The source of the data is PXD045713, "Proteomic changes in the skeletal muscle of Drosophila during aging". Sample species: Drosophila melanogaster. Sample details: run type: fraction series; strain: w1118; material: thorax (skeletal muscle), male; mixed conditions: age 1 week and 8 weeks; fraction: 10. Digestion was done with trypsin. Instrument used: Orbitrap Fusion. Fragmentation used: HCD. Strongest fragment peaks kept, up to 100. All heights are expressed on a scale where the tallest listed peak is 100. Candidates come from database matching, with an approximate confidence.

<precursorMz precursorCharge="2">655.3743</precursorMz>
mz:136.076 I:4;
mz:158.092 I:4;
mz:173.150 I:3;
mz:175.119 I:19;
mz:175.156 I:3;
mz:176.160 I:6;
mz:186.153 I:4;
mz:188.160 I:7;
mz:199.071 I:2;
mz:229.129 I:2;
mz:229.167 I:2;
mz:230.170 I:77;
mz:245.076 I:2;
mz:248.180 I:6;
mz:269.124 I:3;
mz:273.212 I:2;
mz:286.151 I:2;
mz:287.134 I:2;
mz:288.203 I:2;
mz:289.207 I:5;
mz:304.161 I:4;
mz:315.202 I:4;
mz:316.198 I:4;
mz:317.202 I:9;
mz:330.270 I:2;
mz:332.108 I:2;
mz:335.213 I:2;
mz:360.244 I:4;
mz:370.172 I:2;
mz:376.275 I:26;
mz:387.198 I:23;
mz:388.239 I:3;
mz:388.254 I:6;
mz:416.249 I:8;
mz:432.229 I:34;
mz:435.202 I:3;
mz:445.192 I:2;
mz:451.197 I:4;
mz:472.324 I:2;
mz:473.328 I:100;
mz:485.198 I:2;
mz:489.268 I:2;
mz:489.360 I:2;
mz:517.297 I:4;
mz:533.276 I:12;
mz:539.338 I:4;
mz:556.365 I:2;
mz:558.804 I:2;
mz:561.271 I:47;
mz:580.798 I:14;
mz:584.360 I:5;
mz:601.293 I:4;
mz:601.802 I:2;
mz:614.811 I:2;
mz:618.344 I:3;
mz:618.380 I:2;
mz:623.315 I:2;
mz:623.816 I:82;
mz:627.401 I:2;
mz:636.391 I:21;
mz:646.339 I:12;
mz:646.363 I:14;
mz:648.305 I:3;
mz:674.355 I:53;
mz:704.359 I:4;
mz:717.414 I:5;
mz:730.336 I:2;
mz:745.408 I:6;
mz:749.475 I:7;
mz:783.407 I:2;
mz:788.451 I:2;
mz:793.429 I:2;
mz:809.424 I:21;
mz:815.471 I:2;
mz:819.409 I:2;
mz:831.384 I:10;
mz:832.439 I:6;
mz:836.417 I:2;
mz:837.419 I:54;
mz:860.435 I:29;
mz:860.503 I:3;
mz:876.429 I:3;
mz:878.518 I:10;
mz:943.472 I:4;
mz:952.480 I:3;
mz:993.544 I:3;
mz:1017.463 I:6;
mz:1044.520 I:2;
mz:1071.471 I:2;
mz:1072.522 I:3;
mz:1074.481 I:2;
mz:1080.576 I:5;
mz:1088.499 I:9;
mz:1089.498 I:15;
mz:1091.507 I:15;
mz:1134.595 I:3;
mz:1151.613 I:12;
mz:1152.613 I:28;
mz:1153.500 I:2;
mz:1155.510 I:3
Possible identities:
#1 (+229.16)-SDELYPK(+229.16) - very high
PTMs: a TMT 6/10/11-plex tag on the N-terminus and a TMT 6/10/11-plex tag on K7 | Formula: C54[13C]8H98N10[15N]2O18 | Calculated monoisotopic mass: 1308.7331 Da | Precursor mass error: +0.7 ppm | Explained intensity: 51%
Peaks accounted for: 136.076: immonium Y, 230.170: whole tag, 245.076: internal DE, 289.207: a1+, 317.202: b1+, 376.275: y1+, 432.229: b2+, 473.328: y2+, 533.276: a3+, 561.271: b3+, 618.380: y3-H2O+, 636.391: y3+, 646.363: precursor-H2O++, 674.355: b4+, 749.475: y4+, 809.424: a5+, 819.409: b5-H2O+, 837.419: b5+, 860.503: y5-H2O+, 878.518: y5+, 993.544: y6+
Likely also present: (+229.16)-WTEVDM(+15.99)ER [z=2] - 175.119: y1+, 304.161: y2+, 451.197: y3+, 517.297: b2+, 646.339: b3+, 745.408: b4+, 860.435: b5+